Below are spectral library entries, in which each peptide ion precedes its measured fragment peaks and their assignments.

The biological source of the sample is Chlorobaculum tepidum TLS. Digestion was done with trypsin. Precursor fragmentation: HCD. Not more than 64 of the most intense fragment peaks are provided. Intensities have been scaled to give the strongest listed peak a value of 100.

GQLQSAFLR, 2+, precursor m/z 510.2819
<peaks>
183.113 <10>
185.128 <9>
186.078 <6>
186.087 <96> = b2
187.144 <13>
197.128 <20>
199.180 <25>
200.139 <25>
201.124 <7>
212.103 <7>
213.086 <5>
215.139 <11>
219.116 <6>
225.124 <7>
226.118 <9>
227.175 <5>
238.118 <5>
242.150 <9> = QL internal
254.149 <7>
269.125 <8>
271.176 <5> = a3
280.166 <8>
282.144 <6> = b3-NH3
288.203 <12> = y2
296.196 <7>
298.176 <12>
299.171 <16> = b3
300.170 <5>
306.144 <7> = SAF internal
309.156 <11>
310.213 <7>
353.183 <5>
374.195 <7>
383.266 <6>
391.194 <5>
411.260 <21>
435.272 <17> = y3
455.227 <7>
472.769 <7> = y8-H2O++
484.254 <8>
490.261 <9>
506.309 <20> = y4
533.270 <6>
536.286 <5>
569.305 <5>
586.331 <5>
593.341 <93> = y5
646.351 <5>
650.330 <8>
683.384 <34>
692.333 <8>
703.388 <10> = y6-H2O
704.373 <18> = y6-NH3
721.399 <82> = y6
728.397 <10>
729.380 <11>
734.384 <6>
747.383 <25>
770.453 <14>
793.388 <27>
834.483 <100> = y7
848.409 <5>
1002.632 <5>
1002.754 <6>
</peaks>
Assignment confidence: 0.90

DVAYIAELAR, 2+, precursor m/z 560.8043
<peaks>
183.112 <6>
183.149 <7>
187.107 <100> = a2
187.144 <15>
197.128 <12>
201.087 <6> = AE internal
201.124 <6>
207.113 <14> = AY-CO internal
215.102 <71> = b2
215.139 <8>
219.149 <11>
223.108 <6>
225.050 <6>
226.155 <9>
231.112 <6>
231.149 <5>
232.140 <10>
235.107 <16> = AY internal
244.092 <12>
244.165 <48>
246.156 <7> = y2
247.143 <7>
249.122 <7>
249.159 <8>
251.150 <6>
258.145 <5> = a3
260.196 <13>
263.102 <9>
268.165 <7>
276.170 <7>
286.140 <50> = b3
289.119 <5>
290.114 <5>
315.130 <17>
345.224 <13>
355.201 <5>
359.239 <12> = y3
369.177 <5>
391.161 <14>
423.739 <9>
429.246 <12>
444.292 <7>
462.197 <11>
488.283 <20> = y4
497.275 <9>
529.384 <5>
544.273 <12> = b5-H2O
572.349 <6>
579.313 <5>
586.322 <5>
587.283 <18>
605.317 <6>
645.318 <7>
650.351 <19>
672.404 <61> = y6
749.417 <12>
772.379 <5>
796.363 <8>
835.467 <48> = y7
844.489 <6>
846.471 <48>
906.503 <54> = y8
993.540 <11>
1002.644 <6>
</peaks>
Assignment confidence: 0.99